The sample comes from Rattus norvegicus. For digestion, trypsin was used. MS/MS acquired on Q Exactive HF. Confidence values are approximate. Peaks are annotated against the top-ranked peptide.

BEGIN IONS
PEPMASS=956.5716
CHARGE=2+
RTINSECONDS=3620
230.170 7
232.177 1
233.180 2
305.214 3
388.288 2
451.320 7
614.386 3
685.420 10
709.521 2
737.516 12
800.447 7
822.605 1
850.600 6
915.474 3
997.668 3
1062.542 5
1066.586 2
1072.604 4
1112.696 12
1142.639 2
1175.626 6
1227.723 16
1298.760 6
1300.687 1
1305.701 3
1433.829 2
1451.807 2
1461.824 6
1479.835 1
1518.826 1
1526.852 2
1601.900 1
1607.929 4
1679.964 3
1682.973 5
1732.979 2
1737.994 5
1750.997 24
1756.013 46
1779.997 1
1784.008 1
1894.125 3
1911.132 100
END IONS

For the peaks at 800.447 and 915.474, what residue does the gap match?
Spacing 115.027 -> aspartate (D), residue mass 115.027.

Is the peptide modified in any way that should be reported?
Yes, the peptide bears a TMTpro tag on the N-terminus, a TMTpro tag on K1 and a TMTpro tag on K8.

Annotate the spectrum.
[(305.214, "whole tag"), (451.320, "y1"), (614.386, "y2"), (685.420, "y3"), (709.521, "a1"), (737.516, "b1"), (800.447, "y4"), (822.605, "a2"), (850.600, "b2"), (915.474, "y5"), (997.668, "b3"), (1062.542, "y6"), (1112.696, "b4"), (1175.626, "y7"), (1227.723, "b5"), (1298.760, "b6"), (1433.829, "a7"), (1461.824, "b7")]

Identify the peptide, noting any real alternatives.
[TMTpro]-K[TMTpro]IFDDAYK[TMTpro] - secure, 99%

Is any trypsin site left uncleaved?
1, namely after K1.

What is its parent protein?
Vesicle-fusing ATPase (Nsf, Q9QUL6), residues 587 to 594.

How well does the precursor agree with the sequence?
0.0 ppm, based on a calculated m/z of 956.5716.